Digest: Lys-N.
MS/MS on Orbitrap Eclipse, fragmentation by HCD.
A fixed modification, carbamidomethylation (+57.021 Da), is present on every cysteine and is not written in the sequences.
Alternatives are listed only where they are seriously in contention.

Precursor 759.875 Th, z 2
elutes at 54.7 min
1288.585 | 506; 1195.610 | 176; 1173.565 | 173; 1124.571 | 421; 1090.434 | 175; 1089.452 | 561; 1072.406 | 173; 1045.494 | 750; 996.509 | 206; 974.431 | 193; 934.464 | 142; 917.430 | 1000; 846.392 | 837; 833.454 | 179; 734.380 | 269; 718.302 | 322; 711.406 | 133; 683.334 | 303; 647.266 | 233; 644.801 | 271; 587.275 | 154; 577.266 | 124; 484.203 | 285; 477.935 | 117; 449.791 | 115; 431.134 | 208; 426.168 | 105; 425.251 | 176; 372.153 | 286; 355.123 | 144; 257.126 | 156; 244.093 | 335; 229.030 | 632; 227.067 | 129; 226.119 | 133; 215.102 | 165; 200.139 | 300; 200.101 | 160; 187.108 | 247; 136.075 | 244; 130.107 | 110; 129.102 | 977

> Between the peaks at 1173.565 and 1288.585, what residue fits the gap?
The peaks are 115.020 apart, matching aspartate (D) with residue mass 115.027.

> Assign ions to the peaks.
136.08 -> immonium Y, 200.14 -> b2+, 226.12 -> int APG, 372.15 -> int QQD, 425.25 -> b5+, 484.20 -> int PGAEE, 587.28 -> b11++, 644.80 -> b12++, 647.27 -> int PGAEEY, 683.33 -> b7+, 846.39 -> b8+, 917.43 -> b9+, 1045.49 -> b10+, 1173.57 -> b11+, 1288.59 -> b12+

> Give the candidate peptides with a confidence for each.
KAPGAEEYAQQDVL (99%)

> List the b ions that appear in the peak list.
b2, b5, b7, b8, b9, b10, b11 and b12.